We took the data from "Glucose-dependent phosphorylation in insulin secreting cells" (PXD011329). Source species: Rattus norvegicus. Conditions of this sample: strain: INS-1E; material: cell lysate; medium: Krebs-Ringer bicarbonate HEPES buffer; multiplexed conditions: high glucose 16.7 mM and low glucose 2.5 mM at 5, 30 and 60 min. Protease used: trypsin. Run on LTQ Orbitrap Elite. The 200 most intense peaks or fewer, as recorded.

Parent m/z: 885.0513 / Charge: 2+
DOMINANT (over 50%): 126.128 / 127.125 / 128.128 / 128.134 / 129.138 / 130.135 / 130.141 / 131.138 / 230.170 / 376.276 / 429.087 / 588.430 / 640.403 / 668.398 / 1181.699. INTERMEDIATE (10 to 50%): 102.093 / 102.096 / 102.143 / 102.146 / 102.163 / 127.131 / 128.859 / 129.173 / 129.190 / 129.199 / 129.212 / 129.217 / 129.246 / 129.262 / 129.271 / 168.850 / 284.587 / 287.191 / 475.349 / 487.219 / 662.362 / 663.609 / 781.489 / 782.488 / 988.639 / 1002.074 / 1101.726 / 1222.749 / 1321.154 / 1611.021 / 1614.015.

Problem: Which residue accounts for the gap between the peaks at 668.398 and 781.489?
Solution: The two peaks differ by 113.091; this matches leucine or isoleucine (L/I), residue mass 113.084.

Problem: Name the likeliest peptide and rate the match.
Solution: (tmt)-GGPNIITLADIVK(tmt), 0.99

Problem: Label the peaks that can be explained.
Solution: reporter = 126.128, reporter = 127.125, reporter = 127.131, reporter = 128.128, reporter = 128.134, reporter = 129.138, reporter = 130.135, reporter = 130.141, reporter = 131.138, b1 = 287.191, y1 = 376.276, y2 = 475.349, y3 = 588.430, a5 = 640.403, b5 = 668.398, b6 = 781.489, b6 isotope = 782.488, y7 = 988.639, y8 = 1101.726, b10 = 1181.699